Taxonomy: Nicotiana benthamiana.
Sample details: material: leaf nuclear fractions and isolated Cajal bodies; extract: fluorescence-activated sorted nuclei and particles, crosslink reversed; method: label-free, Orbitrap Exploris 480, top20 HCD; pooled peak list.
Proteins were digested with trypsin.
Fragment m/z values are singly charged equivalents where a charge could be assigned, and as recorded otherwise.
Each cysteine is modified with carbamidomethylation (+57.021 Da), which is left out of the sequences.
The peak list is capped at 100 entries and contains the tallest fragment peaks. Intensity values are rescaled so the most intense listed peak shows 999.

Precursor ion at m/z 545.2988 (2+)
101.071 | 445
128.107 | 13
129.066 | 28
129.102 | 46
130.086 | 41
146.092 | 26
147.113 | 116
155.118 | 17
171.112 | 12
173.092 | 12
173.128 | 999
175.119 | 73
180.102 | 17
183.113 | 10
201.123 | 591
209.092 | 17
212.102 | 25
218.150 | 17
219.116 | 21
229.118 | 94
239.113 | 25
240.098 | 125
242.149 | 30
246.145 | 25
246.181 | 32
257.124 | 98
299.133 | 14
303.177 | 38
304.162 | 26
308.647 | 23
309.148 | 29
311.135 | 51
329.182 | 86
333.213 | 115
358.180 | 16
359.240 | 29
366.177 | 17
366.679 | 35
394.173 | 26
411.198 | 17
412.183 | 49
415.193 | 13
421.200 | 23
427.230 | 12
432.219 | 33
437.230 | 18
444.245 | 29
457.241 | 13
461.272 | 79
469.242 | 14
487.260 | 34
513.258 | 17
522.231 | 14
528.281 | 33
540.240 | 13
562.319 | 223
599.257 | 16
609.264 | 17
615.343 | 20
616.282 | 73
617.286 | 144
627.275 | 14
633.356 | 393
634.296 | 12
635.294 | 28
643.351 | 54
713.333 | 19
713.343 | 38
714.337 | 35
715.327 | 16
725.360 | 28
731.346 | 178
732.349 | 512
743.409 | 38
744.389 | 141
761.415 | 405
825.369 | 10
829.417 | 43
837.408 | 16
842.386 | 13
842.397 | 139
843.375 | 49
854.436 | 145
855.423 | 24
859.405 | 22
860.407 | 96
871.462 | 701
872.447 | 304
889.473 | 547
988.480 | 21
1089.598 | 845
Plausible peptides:
1) SIQQATQSVK (99%)
Modifications: none
Molecular formula: C45H80N14O17
Calculated mass: 1088.5826 Da
Precursor error: +0.4 ppm
Share of listed intensity explained: 60%
Source protein: SEC23-interacting protein (LOC104225367, A0A1U7WDW8)
Residues: 74-83
Measured neutral mass: 1088.583 Da
Residues the ladder does not order: S1-I2
Ions assigned: imm Q (101.071), y1-H2O (129.102), y1-NH3 (130.086), y1 (147.113), internal-AT (173.092), a2 (173.128), b2-H2O (183.113), b2 (201.123), internal-IQ (242.149), y2 (246.181), internal-QQ (257.124), b3 (329.182), y3 (333.213), y4-NH3 (444.245), b4 (457.241), y4 (461.272), b5 (528.281), y5 (562.319), y6-H2O (615.343), y6 (633.356), y7-H2O (743.409), y7-NH3 (744.389), y7 (761.415), y8-H2O (871.462), y8-NH3 (872.447), y8 (889.473)